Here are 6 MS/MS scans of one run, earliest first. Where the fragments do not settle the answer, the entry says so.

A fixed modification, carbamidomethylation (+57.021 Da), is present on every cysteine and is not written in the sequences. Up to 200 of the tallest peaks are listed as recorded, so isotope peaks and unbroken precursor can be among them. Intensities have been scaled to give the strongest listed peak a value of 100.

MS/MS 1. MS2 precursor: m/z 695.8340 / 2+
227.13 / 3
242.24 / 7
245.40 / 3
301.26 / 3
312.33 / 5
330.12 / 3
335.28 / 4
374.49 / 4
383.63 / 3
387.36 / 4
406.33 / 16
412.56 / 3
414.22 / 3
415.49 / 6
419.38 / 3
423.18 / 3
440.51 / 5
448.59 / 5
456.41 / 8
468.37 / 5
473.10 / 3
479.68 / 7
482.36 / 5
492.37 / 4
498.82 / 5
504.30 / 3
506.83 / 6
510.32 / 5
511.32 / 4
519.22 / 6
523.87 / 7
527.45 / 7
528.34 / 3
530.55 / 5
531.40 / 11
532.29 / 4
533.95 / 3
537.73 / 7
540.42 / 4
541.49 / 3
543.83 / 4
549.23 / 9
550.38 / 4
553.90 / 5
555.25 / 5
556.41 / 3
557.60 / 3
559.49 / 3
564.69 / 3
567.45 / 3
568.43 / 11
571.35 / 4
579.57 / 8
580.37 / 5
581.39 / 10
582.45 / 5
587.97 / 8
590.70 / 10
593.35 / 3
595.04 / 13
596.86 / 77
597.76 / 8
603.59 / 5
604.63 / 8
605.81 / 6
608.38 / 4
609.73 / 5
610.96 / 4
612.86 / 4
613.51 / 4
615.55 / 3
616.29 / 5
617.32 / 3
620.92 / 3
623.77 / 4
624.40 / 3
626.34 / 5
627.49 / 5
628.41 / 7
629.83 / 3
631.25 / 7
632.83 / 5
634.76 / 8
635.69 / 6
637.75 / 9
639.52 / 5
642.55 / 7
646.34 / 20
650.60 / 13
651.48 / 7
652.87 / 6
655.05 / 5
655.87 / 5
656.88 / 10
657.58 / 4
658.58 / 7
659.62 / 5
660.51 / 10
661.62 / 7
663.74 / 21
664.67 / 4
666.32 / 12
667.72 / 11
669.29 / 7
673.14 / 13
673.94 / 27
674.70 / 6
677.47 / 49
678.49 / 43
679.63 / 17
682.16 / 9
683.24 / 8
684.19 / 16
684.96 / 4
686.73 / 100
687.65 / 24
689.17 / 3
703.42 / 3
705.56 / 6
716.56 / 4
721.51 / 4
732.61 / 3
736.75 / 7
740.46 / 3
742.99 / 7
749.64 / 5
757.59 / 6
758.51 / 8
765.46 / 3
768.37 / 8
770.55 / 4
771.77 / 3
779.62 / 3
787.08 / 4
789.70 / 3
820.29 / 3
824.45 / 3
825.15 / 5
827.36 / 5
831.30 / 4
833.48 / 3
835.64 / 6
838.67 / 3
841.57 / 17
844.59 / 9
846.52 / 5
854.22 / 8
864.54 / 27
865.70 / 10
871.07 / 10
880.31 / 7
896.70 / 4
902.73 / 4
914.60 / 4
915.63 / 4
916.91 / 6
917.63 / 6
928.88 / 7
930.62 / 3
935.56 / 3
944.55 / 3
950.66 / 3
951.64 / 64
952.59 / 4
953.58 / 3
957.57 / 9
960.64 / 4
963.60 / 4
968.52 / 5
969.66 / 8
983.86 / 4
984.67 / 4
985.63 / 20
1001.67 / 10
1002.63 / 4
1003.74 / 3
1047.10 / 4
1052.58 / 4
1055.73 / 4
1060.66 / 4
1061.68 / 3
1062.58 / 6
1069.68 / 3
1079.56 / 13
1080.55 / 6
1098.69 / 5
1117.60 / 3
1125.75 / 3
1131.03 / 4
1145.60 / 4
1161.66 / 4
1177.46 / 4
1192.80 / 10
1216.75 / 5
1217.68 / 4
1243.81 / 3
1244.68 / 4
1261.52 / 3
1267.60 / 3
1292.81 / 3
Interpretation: VVIQSN(deam)DDIACR, probability 0.98
Chemical formula: C56H95N17O22S
Calculated monoisotopic mass: 1389.6558 Da
Protein: Ubiquitin carboxyl-terminal hydrolase 9X (Usp9x, P70398)
Organism: Mus musculus
Peak annotations: 335.28 = y2+ | 406.33 = y3+ | 864.54 = y7+ | 951.64 = y8+ | 1079.56 = y9+ | 596.86 = y10++ | 646.34 = y11++ | 312.33 = b3+ | 440.51 = b4+ | 527.45 = b5+ | 642.55 = b6+ | 757.59 = b7+ | 985.63 = b9+ | 1216.75 = b11+ | 740.46 = b7-NH3+ | 957.57 = a9+ | 686.73 = parent-H2O++ | 528.34 = b5+ M+1 | 865.70 = y7+ M+1 | 952.59 = y8+ M+1 | 1080.55 = y9+ M+1 | 1217.68 = b11+ M+1

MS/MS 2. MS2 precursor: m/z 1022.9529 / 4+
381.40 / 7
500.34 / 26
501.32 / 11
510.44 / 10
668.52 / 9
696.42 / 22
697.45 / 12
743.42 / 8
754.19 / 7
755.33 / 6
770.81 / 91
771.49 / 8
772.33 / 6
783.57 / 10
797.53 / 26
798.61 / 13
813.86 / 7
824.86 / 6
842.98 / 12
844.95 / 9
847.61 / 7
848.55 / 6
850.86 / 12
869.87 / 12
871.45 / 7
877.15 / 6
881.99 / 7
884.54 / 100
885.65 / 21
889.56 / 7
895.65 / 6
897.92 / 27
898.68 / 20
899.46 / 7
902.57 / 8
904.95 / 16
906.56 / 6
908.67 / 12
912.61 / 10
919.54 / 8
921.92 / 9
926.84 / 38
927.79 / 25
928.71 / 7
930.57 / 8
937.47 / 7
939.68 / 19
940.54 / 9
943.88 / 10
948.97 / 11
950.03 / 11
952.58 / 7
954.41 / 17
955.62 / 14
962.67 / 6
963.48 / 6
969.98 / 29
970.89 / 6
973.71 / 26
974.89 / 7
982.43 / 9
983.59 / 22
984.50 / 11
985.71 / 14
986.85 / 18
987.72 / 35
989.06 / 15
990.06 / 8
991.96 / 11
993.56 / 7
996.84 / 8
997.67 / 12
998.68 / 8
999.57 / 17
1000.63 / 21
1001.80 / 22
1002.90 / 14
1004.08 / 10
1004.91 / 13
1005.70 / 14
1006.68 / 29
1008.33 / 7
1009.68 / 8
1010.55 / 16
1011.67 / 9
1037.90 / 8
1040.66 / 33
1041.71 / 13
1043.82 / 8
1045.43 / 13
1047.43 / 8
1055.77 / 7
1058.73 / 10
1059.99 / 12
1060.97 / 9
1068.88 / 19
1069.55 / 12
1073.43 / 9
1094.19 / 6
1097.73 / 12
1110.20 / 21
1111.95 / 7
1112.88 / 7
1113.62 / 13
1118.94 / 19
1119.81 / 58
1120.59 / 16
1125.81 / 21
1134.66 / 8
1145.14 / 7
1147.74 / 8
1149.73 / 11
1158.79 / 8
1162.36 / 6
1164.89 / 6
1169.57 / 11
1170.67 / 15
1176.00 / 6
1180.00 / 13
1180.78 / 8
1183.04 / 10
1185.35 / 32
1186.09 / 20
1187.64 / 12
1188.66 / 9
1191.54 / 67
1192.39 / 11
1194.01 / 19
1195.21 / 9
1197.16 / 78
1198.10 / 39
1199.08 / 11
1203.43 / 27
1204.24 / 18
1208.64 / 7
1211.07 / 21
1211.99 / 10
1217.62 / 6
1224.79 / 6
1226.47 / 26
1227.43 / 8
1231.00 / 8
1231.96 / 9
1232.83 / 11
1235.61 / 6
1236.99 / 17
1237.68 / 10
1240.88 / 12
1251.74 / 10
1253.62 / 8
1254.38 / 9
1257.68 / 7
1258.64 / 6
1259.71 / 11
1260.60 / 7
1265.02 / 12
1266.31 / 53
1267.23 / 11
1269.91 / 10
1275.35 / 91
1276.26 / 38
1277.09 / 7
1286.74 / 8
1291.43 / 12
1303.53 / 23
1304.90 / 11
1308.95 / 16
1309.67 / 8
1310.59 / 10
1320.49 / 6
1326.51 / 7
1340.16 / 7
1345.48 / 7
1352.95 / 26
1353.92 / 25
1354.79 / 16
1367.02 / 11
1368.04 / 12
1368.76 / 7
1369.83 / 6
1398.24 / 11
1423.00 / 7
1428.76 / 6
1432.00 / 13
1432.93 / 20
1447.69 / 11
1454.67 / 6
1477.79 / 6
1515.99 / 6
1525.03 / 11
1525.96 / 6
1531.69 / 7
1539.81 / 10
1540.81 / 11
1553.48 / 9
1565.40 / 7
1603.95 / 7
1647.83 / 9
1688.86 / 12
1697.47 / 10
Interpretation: not identified

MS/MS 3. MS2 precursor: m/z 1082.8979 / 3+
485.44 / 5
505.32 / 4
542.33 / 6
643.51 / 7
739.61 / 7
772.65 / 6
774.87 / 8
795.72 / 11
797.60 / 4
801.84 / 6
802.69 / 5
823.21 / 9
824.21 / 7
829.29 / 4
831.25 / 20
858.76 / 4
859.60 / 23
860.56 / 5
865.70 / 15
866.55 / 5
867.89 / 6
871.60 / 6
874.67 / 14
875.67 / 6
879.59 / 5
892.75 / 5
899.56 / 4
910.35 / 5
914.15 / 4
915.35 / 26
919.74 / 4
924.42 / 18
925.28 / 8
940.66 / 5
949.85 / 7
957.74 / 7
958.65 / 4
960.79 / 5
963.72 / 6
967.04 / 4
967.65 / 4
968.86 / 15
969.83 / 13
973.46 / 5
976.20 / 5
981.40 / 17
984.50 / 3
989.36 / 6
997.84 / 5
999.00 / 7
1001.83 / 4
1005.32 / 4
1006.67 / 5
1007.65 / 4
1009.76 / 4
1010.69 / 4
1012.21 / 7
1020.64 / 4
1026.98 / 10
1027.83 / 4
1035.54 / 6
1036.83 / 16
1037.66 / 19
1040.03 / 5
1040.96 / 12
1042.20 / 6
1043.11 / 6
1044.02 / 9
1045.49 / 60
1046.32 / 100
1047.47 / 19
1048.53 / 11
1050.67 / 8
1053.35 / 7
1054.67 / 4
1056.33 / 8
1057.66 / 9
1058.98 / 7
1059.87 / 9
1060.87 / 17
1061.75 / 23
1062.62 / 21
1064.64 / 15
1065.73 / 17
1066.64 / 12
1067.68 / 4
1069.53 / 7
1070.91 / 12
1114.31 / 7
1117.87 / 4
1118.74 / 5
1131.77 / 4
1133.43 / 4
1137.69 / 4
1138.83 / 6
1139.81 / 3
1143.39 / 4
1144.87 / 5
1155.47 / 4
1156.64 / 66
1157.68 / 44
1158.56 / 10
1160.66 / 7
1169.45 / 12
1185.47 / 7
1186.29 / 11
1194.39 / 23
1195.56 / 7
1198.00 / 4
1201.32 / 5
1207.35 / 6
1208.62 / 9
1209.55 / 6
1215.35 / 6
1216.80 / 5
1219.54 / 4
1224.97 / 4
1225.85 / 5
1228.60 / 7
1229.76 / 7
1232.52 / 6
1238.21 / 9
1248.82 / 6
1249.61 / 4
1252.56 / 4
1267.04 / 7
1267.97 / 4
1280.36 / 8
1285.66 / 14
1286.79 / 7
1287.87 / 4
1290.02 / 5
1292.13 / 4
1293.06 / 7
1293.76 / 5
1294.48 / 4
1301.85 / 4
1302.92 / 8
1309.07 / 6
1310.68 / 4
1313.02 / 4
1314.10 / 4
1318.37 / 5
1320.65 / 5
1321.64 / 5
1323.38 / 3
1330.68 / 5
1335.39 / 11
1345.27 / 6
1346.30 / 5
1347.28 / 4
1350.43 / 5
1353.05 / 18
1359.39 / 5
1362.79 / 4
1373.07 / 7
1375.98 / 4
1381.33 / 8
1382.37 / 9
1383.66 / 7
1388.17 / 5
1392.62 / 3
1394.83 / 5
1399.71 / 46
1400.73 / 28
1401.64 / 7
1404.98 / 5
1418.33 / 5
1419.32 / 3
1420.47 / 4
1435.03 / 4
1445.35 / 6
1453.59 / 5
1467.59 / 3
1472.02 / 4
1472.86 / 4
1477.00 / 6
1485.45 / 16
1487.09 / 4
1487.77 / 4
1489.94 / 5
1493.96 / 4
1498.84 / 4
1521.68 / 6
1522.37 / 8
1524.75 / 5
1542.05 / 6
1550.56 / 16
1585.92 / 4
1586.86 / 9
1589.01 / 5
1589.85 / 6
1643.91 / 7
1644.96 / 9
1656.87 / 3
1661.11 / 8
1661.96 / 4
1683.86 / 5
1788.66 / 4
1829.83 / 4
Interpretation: ILDPSSHPLSFNPALASVN(deam)EPTVSETGPQLK, probability 0.45 or ILDPSSHPLSFNPALASVNEPTVSETGPQLK picked at isotope +1, probability 0.30 or ILDPSSHPLSFN(deam)PALASVNEPTVSETGPQLK, probability 0.10
Protein: Zinc finger FYVE domain-containing protein (Zfyve9, A2A8R0)
Organism: Mus musculus
Peak annotations for the leading candidate: 542.33 = y5+ | 859.60 = y8+ | 1156.64 = y11+ | 1285.66 = y12+ | 1586.86 = y15+ | 1026.98 = y20++ | 1045.49 = y30+++ | 1589.85 = b15+ | 795.72 = b15++ | 831.25 = b16++ | 874.67 = b17++ | 924.42 = b18++ | 981.40 = b19++ | 1046.32 = b20++ | 1238.21 = b24++ | 1302.92 = b25++ | 865.70 = b17-H2O++ | 1485.45 = b29-H2O++ | 1194.39 = b11+ or b23++ | 860.56 = y8+ M+1 | 1157.68 = y11+ M+1 | 1286.79 = y12+ M+1

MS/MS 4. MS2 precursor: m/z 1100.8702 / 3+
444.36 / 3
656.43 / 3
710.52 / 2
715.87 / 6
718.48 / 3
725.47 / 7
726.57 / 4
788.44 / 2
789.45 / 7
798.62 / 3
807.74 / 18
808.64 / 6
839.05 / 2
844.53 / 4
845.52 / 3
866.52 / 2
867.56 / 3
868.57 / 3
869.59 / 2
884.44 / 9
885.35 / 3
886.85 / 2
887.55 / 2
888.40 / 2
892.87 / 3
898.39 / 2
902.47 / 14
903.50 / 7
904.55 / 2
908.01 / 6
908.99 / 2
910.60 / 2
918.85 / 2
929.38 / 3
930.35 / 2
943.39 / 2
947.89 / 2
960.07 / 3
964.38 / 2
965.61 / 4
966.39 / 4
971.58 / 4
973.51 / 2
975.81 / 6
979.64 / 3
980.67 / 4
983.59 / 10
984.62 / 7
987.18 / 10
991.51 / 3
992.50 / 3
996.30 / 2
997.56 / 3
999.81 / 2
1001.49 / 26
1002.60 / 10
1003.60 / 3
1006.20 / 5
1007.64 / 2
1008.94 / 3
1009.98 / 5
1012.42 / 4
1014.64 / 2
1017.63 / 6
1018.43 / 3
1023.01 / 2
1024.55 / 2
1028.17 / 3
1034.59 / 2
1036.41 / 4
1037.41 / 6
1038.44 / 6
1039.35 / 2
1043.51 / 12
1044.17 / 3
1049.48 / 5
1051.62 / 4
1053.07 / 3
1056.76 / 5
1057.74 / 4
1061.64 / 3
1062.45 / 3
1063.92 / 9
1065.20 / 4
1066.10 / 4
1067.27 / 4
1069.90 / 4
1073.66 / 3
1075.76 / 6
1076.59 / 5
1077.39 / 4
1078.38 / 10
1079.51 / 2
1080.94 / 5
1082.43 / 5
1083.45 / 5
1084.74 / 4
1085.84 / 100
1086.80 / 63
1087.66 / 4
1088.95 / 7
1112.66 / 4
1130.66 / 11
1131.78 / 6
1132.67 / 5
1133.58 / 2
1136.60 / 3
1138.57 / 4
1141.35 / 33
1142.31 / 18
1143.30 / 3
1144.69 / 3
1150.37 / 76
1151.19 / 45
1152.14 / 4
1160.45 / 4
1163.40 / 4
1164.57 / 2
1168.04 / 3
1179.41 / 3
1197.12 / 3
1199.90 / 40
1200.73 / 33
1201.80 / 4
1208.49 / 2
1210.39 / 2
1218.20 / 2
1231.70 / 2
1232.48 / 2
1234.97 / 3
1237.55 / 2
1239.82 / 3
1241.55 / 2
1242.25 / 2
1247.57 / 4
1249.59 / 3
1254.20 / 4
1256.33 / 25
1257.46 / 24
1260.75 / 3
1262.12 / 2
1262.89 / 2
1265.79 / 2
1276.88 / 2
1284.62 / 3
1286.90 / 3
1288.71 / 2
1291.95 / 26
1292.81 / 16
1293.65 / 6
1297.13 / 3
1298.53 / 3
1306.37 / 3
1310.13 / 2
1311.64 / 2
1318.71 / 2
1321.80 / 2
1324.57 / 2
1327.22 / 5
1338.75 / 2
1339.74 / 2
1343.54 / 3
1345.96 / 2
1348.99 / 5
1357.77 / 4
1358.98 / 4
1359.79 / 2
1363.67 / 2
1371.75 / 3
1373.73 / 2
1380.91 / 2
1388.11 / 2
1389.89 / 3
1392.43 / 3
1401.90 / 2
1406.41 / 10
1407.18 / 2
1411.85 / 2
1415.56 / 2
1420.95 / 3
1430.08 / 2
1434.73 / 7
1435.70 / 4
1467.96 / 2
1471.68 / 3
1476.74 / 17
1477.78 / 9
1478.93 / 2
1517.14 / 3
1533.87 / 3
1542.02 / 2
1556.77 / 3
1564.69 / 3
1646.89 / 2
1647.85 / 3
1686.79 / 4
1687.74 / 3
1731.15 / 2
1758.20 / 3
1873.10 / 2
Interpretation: no confident match

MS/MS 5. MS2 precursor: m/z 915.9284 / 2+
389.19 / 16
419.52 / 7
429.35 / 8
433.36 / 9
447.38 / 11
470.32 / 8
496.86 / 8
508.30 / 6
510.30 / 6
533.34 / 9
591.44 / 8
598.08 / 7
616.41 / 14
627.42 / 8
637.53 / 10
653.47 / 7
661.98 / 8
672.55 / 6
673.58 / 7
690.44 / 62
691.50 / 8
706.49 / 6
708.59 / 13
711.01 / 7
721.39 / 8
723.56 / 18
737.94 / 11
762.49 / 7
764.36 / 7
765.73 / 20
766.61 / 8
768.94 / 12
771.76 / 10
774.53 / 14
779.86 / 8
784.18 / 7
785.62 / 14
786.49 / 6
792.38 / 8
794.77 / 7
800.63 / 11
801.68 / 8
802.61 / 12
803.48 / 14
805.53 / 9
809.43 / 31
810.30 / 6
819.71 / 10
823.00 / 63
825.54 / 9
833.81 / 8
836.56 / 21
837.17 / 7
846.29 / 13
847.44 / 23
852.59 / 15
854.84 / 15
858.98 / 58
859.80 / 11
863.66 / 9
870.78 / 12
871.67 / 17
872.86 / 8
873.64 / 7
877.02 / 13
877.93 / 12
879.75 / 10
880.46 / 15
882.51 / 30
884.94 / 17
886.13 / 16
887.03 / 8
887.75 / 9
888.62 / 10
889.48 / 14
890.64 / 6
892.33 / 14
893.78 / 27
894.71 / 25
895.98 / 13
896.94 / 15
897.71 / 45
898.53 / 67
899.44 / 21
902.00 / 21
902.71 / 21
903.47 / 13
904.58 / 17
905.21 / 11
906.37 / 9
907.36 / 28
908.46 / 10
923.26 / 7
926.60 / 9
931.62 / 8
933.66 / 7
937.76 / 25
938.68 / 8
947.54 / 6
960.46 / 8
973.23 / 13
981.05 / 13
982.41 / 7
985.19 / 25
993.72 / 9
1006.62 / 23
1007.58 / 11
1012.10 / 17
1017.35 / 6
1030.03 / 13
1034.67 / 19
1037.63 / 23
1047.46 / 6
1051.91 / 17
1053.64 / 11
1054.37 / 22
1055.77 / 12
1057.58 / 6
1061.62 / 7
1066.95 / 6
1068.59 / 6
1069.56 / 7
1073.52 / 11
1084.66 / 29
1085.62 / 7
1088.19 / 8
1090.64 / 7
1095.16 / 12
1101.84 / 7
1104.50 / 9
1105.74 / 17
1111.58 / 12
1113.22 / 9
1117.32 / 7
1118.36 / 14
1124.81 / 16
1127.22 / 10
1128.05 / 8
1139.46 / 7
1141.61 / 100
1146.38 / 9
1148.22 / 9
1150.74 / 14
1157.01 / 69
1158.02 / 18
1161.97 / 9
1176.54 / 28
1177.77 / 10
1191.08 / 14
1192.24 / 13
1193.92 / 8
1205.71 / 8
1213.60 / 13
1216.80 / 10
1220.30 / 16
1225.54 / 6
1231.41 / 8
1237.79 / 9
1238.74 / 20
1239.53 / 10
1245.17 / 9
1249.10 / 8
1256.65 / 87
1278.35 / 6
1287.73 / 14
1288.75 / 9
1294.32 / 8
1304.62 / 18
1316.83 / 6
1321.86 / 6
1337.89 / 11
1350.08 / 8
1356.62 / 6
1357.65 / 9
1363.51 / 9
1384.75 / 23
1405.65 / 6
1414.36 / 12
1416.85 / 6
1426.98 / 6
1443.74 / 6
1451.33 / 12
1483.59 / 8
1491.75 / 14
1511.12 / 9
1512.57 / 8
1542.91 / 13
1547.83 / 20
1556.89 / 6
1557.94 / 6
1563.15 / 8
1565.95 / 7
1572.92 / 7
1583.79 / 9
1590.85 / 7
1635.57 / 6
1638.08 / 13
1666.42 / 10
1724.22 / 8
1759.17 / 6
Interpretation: WPYQN(deam)GFTLNTWFR, probability 0.99
Chemical formula: C89H115N21O22
Calculated monoisotopic mass: 1829.8526 Da
Protein: Neurobeachin (Nbea, Q9EPN1)
Organism: Mus musculus
Peak annotations: 508.30 = y3+ | 723.56 = y5+ | 836.56 = y6+ | 937.76 = y7+ | 1084.66 = y8+ | 1141.61 = y9+ | 1256.65 = y10+ | 1384.75 = y11+ | 1547.83 = y12+ | 823.00 = y13++ | 447.38 = b3+ | 690.44 = b5+ | 591.44 = y4-H2O+ | 706.49 = y5-NH3+ | 429.35 = b3-H2O+ | 1090.64 = b9-H2O+ | 1205.71 = b10-NH3+ | 1491.75 = b12-H2O+ | 691.50 = b5+ M+1 | 938.68 = y7+ M+1 | 1085.62 = y8+ M+1

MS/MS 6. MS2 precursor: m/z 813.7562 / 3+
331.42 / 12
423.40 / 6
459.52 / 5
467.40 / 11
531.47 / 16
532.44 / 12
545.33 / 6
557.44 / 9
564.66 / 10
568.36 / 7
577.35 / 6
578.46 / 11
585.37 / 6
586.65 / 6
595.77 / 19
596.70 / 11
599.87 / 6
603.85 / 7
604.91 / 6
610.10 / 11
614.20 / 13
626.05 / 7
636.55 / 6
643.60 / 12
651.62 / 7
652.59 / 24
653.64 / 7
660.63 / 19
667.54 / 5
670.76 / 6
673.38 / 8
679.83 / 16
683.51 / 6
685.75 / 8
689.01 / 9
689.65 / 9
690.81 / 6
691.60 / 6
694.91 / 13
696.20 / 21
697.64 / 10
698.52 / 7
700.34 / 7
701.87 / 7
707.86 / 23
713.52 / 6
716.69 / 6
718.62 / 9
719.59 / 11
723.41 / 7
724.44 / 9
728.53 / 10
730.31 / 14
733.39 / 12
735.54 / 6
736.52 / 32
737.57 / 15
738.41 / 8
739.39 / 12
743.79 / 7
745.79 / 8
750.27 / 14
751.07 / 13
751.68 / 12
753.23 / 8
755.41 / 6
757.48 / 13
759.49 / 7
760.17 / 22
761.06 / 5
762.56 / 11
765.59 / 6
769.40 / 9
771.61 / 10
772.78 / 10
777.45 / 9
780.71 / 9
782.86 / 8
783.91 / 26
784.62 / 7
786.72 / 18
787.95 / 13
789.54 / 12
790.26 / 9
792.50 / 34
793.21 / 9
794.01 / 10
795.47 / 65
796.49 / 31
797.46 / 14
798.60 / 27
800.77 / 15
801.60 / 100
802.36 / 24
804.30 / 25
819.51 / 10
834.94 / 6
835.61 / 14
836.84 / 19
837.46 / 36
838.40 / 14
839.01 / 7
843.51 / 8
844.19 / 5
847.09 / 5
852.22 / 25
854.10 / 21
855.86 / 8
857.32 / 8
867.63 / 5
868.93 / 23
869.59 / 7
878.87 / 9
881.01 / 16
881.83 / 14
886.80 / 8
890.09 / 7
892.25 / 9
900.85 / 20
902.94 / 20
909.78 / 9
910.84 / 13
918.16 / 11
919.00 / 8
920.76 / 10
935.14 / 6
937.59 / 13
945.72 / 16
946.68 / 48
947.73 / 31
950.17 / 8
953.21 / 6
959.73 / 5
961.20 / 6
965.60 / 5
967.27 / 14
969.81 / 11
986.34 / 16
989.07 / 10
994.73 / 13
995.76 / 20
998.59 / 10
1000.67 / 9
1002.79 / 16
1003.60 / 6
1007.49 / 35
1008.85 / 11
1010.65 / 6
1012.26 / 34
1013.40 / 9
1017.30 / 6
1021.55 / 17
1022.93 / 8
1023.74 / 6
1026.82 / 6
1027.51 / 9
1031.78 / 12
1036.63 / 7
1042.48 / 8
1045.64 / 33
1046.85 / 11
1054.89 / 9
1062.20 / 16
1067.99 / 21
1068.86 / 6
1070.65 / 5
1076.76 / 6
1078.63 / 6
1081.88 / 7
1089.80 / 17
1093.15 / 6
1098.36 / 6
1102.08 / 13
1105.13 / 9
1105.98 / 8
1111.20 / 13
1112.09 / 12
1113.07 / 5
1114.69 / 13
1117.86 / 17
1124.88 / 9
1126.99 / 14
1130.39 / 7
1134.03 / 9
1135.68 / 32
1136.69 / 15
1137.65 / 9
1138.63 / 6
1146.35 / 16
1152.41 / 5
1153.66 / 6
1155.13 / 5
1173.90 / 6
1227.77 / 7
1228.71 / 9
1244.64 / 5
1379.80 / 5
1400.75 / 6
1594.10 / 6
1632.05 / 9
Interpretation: LM(ox)SSSVDTPQQLQSIFESLIAK picked at isotope +1, probability 0.98
Chemical formula: C106H176N26O37S
Calculated monoisotopic mass: 2437.2410 Da
Protein: 1-phosphatidylinositol 3-phosphate 5-kinase (Pikfyve, Q9Z1T6)
Organism: Mus musculus
Peak annotations: 331.42 = y3+ | 531.47 = y5+ | 660.63 = y6+ | 920.76 = y8+ | 1007.49 = y9+ | 1135.68 = y10+ | 689.01 = y12++ | 801.60 = y14++ | 852.22 = y15++ | 909.78 = y16++ | 1002.79 = y18++ | 1089.80 = y20++ | 736.52 = b7+ | 837.46 = b8+ | 595.77 = b11++ | 652.59 = b12++ | 760.17 = b14++ | 1054.89 = b19++ | 1111.20 = b20++ | 789.54 = y7-H2O+ | 792.50 = y14-H2O++ | 737.57 = b7+ M+1 | 838.40 = b8+ M+1 | 1136.69 = y10+ M+1

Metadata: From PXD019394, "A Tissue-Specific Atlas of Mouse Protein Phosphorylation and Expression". The origin of the sample is Mus musculus. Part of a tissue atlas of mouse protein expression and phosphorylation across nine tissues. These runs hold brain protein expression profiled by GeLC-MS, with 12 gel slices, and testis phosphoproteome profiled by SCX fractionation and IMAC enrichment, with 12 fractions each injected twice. Experimental condition: run type: fraction series; material: brain; extract: whole proteome, in-gel tryptic digest; fraction: 2. Digestion was done with trypsin. For these measurements the instrument was LTQ Orbitrap and fragmentation was done by CID. Low-resolution MS/MS; allow 0.5 m/z on fragment masses.